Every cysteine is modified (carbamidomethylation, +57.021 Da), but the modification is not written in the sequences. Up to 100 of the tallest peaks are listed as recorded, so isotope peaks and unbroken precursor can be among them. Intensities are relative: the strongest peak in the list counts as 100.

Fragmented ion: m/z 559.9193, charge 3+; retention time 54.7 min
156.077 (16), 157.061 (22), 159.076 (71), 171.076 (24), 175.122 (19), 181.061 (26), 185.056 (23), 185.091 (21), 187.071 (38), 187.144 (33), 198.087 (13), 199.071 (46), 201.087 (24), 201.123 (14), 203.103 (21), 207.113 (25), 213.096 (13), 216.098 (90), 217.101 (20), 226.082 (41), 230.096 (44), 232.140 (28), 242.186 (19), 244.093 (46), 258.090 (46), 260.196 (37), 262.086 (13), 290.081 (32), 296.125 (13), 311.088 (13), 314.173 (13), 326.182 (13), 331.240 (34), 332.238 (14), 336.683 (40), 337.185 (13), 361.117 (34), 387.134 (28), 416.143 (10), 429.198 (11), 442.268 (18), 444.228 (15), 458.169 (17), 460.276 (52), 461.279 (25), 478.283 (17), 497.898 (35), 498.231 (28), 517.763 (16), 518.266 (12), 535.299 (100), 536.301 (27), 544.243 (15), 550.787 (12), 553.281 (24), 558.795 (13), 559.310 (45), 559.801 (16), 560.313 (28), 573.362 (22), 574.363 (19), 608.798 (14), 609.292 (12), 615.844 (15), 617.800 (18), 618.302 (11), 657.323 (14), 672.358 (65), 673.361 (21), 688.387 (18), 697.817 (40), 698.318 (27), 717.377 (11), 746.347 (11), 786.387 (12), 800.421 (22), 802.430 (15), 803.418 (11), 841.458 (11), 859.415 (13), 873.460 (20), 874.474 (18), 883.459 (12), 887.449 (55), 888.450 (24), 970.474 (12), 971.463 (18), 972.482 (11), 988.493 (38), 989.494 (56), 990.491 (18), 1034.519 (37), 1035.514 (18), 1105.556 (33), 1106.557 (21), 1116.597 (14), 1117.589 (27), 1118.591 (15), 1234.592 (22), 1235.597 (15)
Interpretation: GEPCEAFSQHGFVGR
Conf.: almost certain, 99%
Modifications: only the fixed ones
Calculated monoisotopic mass: 1676.7365 Da
Precursor mass error: -0.3 ppm
Share of listed intensity explained: 41%
Bonds covered: 12 of 14
Source protein: AB hydrolase-1 domain-containing protein (Rmet_2691, Q1LJW2)
Position in protein: 241-255
Order not fixed by the main ion series: G1-E2, F12-V13
Peak annotations:
y5	535.299
a2	159.076
y6	672.358
y8	887.449
y6^2	336.683
y12^2	697.817
b2	187.071
y9	1034.519
y13^3	497.898
internal-CEA	361.117
y10	1105.556
internal-EPC	387.134
y2	232.140
y13^3 13C	498.231
y5 13C	536.301
y12^2 13C	698.318
y8 13C	888.450
y10^2	553.281
y11	1234.592
y7	800.421
y6 13C	673.361
y10 13C	1106.557
y1	175.122
y9 13C	1035.514
y11^2	617.800
y4	478.283
internal-PCEA	458.169
y9^2	517.763
y8^2	444.228
y11 13C	1235.597
y11-H2O^2	608.798
y6^2 13C	337.185
y9^2 13C	518.266
y11-NH3^2	609.292
y13^2	746.347
y11^2 13C	618.302
Probably co-isolated: NETTLKDANDIEALK [z=3] - b2 244.093, y2 260.196, y4 460.276, y5 573.362, y6 688.387, y7 802.430, y9 988.493, y10 1116.597

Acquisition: The sample originates from Cupriavidus metallidurans CH34. Recorded for this sample: medium: Tris-buffered mineral salt medium with sodium gluconate. enzyme=trypsin. Mass spectrometer Orbitrap Exploris 480, fragmentation HCD.